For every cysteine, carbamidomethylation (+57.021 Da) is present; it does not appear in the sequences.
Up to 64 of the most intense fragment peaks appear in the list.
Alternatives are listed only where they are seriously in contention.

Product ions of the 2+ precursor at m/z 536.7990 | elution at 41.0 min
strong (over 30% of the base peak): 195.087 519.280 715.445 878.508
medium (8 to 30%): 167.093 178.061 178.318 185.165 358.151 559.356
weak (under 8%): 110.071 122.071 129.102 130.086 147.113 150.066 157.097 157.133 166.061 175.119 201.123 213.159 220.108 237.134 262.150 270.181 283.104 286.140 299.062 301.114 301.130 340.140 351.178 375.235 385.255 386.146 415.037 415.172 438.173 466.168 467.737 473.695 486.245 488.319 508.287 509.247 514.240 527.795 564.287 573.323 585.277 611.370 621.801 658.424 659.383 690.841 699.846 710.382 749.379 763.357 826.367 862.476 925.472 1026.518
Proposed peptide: GHYGVALLSR (confidence 75%); or GHYGVAILSR (confidence 25%)
The I/L forms fit the peaks equally well.
Identified fragments (top candidate):
175.119 y1
262.150 y2
375.235 y3
488.319 y4
559.356 y5
658.424 y6
715.445 y7
878.508 y8
508.287 y9++
195.087 b2
358.151 b3
415.172 b4
514.240 b5
585.277 b6
340.140 b3-H2O
167.093 a2
486.245 a5
527.795 prec-H2O++
129.102 int GV-CO
157.097 int GV
201.123 int LS
301.130 int HY
110.071 imm H
Likely also present: LVGVDTTSQHPESLK (3+), giving y1 147.113, b2 213.159, b3 270.181, y5 573.323, y6 710.382, y8 925.472, y9 1026.518

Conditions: The sample: organism: Homo sapiens; method: Orbitrap Fusion Lumos, trypsin digest, EThcD. Protease for the digest: trypsin. How were the ions fragmented? By HCD.